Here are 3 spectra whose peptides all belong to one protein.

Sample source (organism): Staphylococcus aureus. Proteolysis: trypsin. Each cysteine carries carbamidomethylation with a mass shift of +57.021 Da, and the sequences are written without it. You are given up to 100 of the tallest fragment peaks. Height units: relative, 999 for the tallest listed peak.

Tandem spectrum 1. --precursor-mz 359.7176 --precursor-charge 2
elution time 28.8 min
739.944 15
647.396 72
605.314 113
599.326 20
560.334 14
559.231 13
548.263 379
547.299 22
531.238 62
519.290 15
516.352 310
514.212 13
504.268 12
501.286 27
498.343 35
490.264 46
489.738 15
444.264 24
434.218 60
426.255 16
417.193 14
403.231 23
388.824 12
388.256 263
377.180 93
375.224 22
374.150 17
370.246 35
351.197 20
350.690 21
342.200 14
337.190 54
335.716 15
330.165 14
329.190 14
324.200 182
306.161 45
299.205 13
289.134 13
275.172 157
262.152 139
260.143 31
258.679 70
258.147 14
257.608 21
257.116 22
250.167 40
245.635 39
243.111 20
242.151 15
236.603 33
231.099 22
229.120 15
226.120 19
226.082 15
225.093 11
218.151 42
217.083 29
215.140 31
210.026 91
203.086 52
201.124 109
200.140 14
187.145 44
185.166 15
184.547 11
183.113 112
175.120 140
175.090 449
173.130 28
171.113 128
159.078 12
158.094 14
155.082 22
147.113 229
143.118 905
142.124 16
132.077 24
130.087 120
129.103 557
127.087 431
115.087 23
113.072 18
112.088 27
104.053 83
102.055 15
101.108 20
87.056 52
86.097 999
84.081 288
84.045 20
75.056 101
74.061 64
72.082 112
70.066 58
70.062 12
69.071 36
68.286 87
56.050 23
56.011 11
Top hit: AMKLGAK 99%
Peak identities:
| m/z | ion |
|---|---|
| 84.081 | imm. K-NH3 |
| 86.097 | imm. L/I |
| 101.108 | imm. K |
| 104.053 | imm. M |
| 129.103 | y1-H2O |
| 130.087 | y1-NH3 |
| 147.113 | y1 |
| 175.090 | a2 |
| 200.140 | y2-H2O |
| 201.124 | y2-NH3 |
| 203.086 | b2 |
| 218.151 | y2 |
| 242.151 | int. LGA |
| 250.167 | y5-NH3^2+ |
| 258.147 | y3-NH3 |
| 258.679 | y5^2+ |
| 275.172 | y3 |
| 324.200 | y6^2+ |
| 370.246 | y4-H2O |
| 388.256 | y4 |
| 426.255 | b4-H2O |
| 444.264 | b4 |
| 501.286 | b5 |
| 516.352 | y5 |
| 647.396 | y6 |

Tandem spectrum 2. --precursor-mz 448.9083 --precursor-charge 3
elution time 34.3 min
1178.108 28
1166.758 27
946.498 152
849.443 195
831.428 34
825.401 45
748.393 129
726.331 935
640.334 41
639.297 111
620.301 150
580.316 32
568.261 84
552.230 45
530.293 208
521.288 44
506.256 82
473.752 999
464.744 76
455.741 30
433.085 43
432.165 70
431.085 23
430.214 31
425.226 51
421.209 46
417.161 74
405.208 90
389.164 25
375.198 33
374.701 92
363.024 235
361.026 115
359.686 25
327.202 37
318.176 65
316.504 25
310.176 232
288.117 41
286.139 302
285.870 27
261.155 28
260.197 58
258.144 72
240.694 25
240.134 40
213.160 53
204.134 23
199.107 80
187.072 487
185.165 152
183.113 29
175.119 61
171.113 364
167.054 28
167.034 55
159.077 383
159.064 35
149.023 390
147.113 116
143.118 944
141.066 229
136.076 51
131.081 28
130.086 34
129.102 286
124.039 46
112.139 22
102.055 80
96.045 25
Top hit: GEVLPTKNTSGGGK 99%
Peak identities:
| m/z | ion |
|---|---|
| 102.055 | imm. E |
| 129.102 | y1-H2O |
| 130.086 | y1-NH3 |
| 131.081 | y3^2+ |
| 147.113 | y1 |
| 159.077 | a2 |
| 171.113 | int. PT-CO |
| 185.165 | int. VL-CO |
| 187.072 | b2 |
| 199.107 | int. PT |
| 204.134 | y2 |
| 213.160 | int. VL |
| 258.144 | a3 |
| 261.155 | y3 |
| 286.139 | b3 |
| 318.176 | y4 |
| 327.202 | int. PTK |
| 374.701 | y8^2+ |
| 405.208 | y5 |
| 425.226 | y9^2+ |
| 464.744 | y10-H2O^2+ |
| 473.752 | y10^2+ |
| 506.256 | y6 |
| 521.288 | y11-H2O^2+ |
| 530.293 | y11^2+ |
| 620.301 | y7 |
| 748.393 | y8 |
| 831.428 | y9-H2O |
| 849.443 | y9 |
| 946.498 | y10 |

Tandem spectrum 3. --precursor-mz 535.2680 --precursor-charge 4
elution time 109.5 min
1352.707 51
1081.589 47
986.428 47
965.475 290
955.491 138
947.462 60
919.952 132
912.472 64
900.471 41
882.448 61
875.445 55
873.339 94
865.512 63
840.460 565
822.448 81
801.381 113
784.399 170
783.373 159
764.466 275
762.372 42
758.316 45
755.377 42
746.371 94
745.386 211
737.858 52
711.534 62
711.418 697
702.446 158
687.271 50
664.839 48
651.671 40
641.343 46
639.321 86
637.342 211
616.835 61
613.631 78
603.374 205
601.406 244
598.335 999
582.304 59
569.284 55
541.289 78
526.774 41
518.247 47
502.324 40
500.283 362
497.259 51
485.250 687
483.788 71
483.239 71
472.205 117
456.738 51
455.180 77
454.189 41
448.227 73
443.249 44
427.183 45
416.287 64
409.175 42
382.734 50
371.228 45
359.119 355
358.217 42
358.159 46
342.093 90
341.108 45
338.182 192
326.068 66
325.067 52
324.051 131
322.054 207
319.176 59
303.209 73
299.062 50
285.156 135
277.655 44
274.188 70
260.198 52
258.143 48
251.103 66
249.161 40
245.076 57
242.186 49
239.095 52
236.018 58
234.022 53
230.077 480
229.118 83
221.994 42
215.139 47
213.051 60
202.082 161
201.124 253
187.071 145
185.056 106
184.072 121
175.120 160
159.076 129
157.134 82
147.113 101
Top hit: ADIDYAHAEADTTYGKLGVK 99%
Peak identities:
| m/z | ion |
|---|---|
| 147.113 | y1 |
| 159.076 | a2 |
| 187.071 | b2 |
| 382.734 | y7^2+ |
| 416.287 | y4 |
| 483.788 | y9^2+ |
| 497.259 | y14^3+ |
| 601.406 | y6 |
| 613.631 | y17^3+ |
| 641.343 | y12^2+ |
| 745.386 | y14^2+ |
| 764.466 | y7 |
| 865.512 | y8 |
| 919.952 | y17^2+ |
| 986.428 | b9 |
| 1081.589 | y10 |
| 1352.707 | y13 |

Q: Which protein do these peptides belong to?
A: Small ribosomal subunit protein uS3 (rpsC, P66552).

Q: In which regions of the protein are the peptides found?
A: AMKLGAK (140-146), ADIDYAHAEADTTYGKLGVK (179-198), GEVLPTKNTSGGGK (204-217).

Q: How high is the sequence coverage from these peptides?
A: 19%, that is 41 of 217 residues.